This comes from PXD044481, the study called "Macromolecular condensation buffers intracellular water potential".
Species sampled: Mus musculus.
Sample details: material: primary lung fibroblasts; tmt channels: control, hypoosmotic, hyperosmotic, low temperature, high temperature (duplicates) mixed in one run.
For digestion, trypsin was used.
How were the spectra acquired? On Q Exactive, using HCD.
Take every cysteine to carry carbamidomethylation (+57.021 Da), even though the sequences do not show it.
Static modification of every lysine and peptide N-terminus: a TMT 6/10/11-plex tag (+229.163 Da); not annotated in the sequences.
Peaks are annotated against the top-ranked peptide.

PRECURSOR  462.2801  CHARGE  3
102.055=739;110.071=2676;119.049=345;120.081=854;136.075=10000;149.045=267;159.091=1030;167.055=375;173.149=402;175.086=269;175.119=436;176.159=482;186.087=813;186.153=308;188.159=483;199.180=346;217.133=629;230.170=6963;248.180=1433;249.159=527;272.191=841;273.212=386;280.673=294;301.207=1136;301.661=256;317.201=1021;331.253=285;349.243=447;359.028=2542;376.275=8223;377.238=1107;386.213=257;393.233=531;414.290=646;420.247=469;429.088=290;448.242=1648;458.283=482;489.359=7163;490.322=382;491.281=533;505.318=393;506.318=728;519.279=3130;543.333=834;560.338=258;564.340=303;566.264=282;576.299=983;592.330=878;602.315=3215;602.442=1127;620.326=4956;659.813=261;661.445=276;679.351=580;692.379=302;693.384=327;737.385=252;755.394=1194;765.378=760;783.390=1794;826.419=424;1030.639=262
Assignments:
m/z 136.08: imm Y
m/z 230.17: tag ion
m/z 317.20: b(1)
m/z 376.28: y(1)
m/z 420.25: a(2)
m/z 448.24: b(2)
m/z 489.36: y(2)
m/z 491.28: a(3)
m/z 519.28: b(3)
m/z 592.33: a(4)
m/z 602.32: b(4)-18
m/z 602.44: y(3)
m/z 620.33: b(4)
m/z 755.39: a(5)
m/z 765.38: b(5)-18
m/z 783.39: b(5)
First choice: SMATYILK 99%
Modifications: only the fixed ones
Elemental formula: C58[13C]8H111N11[15N]2O16S
Precursor error: -1.2 ppm
Explained intensity: 65%
Bonds covered: 7 of 7
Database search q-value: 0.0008
Neutral mass: 1383.818 Da